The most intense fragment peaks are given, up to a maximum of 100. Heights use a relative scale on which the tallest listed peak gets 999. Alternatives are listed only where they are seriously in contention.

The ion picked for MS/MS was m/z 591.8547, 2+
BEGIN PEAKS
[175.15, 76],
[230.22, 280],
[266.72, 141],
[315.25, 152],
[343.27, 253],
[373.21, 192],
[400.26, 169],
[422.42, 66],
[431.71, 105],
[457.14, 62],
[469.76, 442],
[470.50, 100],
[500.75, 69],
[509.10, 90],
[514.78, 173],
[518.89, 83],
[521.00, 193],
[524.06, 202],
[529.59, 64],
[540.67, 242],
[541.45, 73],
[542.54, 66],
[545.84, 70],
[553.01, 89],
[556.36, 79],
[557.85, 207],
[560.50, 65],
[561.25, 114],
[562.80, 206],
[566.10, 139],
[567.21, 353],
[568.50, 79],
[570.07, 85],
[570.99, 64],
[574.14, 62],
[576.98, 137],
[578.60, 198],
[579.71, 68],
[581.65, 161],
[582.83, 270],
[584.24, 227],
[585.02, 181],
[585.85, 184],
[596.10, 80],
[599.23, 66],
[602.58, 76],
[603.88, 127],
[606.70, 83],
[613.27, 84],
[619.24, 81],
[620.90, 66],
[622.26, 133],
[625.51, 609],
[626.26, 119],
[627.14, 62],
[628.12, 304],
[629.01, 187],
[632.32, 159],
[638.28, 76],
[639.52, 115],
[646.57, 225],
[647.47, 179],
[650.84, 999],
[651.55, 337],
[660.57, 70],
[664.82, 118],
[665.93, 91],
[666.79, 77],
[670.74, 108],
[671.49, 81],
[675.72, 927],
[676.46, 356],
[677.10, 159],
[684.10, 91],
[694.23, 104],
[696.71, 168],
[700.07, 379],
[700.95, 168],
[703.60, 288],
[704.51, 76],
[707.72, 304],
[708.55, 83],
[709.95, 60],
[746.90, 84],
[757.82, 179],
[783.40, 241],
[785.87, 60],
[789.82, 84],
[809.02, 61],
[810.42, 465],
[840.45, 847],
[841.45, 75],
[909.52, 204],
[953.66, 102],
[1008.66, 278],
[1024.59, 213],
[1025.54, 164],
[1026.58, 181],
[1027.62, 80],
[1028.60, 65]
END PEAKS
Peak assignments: 175.15 y1 | 373.21 y3 | 599.23 y5 | 783.40 y7 | 840.45 y8 | 343.27 b1 | 400.26 b2 | 810.42 b6 | 909.52 b7 | 1008.66 b8 | 315.25 a1 | 556.36 a4 | 582.83 precursor-H2O++ | 841.45 y8 M+1
Peptide candidates:
- [+229.1629]-IGPSPEVVR (secure)
Mods: a TMT 6/10/11-plex tag on the N-terminus
Molecular formula: C50[13C]4H92N13[15N]O15
Theoretical neutral mass: 1181.6971 Da
Mass error: -1.9 ppm
Matched intensity: 19%
Protein's organism: Rattus norvegicus
Neutral mass: 1181.695 Da
Peptide ends: one end was not made by the enzyme
Order taken from the database: P3-S4, P5-E6

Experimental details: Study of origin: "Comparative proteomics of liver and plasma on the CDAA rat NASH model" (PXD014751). Sample species: Rattus norvegicus. Proteins were cut into peptides with trypsin. Fragment spectra were generated by CID and measured on Orbitrap Fusion Lumos. MS2 resolution: low (0.5 m/z tolerance).